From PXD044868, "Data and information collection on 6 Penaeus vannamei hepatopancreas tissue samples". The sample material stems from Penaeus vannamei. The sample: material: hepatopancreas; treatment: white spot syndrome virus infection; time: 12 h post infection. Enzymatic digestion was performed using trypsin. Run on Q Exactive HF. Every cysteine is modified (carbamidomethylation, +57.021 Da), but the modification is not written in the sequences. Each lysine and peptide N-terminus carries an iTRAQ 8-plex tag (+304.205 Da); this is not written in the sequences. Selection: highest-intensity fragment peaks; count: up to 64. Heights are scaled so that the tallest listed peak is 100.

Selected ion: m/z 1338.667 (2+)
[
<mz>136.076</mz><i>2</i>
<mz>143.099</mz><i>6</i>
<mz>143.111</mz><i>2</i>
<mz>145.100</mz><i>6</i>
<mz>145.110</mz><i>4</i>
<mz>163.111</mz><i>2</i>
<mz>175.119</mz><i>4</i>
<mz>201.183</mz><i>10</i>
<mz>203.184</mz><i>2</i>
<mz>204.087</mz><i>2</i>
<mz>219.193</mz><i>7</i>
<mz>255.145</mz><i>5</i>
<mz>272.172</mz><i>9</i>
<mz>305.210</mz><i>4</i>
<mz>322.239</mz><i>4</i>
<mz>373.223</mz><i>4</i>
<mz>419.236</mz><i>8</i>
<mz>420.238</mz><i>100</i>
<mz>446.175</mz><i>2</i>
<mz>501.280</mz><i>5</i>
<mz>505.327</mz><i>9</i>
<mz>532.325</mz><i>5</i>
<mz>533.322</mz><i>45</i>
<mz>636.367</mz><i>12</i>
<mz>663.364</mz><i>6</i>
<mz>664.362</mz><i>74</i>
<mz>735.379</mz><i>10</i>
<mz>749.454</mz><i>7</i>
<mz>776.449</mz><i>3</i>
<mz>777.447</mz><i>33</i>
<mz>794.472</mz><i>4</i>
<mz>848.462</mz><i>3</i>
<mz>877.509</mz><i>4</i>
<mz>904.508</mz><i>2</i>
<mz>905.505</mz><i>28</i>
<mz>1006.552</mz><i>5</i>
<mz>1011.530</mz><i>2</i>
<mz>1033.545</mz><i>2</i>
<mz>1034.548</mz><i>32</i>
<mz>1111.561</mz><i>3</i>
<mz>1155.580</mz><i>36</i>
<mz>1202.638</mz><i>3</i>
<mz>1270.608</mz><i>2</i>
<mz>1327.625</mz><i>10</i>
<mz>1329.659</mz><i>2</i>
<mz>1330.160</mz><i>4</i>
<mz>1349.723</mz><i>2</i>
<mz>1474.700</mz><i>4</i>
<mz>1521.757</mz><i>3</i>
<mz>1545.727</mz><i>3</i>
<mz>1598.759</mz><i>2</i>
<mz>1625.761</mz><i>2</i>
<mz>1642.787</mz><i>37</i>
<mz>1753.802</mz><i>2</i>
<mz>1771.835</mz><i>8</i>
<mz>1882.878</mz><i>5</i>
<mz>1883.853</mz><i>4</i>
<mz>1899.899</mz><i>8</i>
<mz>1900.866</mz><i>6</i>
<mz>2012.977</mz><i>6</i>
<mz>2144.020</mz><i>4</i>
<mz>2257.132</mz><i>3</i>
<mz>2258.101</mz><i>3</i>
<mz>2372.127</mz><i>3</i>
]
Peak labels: y1 +R (175.119), y2 +P (272.172), y3 +T (373.223), y4 +Q (501.280), y6 +AY (735.379), y7 +I (848.462), y8 +Y (1011.530), y10 +GS (1155.580), y11 +D (1270.608), y12 +G (1327.625), y13 +F (1474.700), y14 +A (1545.727), y15 +P (1642.787), y16 +E (1771.835), y17 +Q (1899.899), y19 +MI (2144.020), y20 +I (2257.132), b1 +D (420.238), b2 +I (533.322), b3 +M (664.362), b4 +I (777.447), b5 +Q (905.505), b6 +E (1034.548), b8 +PA (1202.638), b9 +F (1349.723), b11 +GD (1521.757), b16 (2012.977), y2-NH3 (255.145), y15-NH3 (1625.761), y16-H2O (1753.802), y17-NH3 (1882.878), a2 (505.327), a3 (636.367), a4 (749.454), a5 (877.509), a6 (1006.552), precursor-H2O++ (1329.659), precursor-NH3++ (1330.160), imm. Y (136.076)
Candidate sequences:
1. DIMIQEPAFGDGSYIAYQTPR (prob. 99%)
Intensity explained: 84%
Cleavages seen: 19 of 20
Species: Penaeus vannamei
Stretches of unproven order: G12-S13